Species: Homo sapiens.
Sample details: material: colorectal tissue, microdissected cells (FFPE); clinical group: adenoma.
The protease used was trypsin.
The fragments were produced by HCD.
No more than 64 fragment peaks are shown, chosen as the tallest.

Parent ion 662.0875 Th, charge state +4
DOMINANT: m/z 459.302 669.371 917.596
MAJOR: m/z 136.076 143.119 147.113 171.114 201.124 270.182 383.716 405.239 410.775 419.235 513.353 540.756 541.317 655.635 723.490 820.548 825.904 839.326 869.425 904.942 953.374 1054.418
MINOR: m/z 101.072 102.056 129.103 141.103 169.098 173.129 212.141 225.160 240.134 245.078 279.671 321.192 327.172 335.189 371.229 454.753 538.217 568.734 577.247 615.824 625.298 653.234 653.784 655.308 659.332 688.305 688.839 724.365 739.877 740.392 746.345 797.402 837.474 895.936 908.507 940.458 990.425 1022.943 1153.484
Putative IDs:
  IVRGDQPAASGDSDDDEPPPLPRLK (99%)
Chemical formula: C112H181N33O41 | Calculated mass: 2644.3093 Da | Mass error: +4.4 ppm | Protein match: Membrane-associated progesterone receptor component 1 (PGRMC1, O00264) | Species: Homo sapiens | Measured neutral mass: 2644.321 Da
Ions assigned:
| m/z | ion |
|---|---|
| 101.072 | Imm-Q |
| 102.056 | Imm-E |
| 129.103 | y1-H2O |
| 141.103 | PA-CO internal |
| 147.113 | y1 |
| 169.098 | PA internal |
| 240.134 | PAA internal |
| 245.078 | DE internal |
| 335.189 | b6²⁺ |
| 383.716 | b7²⁺ |
| 410.775 | y7²⁺ |
| 419.235 | b8²⁺ |
| 454.753 | b9²⁺ |
| 459.302 | y8²⁺ |
| 513.353 | y4 |
| 541.317 | b5 |
| 669.371 | b6 |
| 723.490 | y6 |
| 739.877 | y13²⁺ |
| 797.402 | y14²⁺ |
| 820.548 | y7 |
| 825.904 | y15²⁺ |
| 869.425 | y16²⁺ |
| 895.936 | y17-H2O²⁺ |
| 904.942 | y17²⁺ |
| 908.507 | b9 |
| 917.596 | y8 |
| 940.458 | y18²⁺ |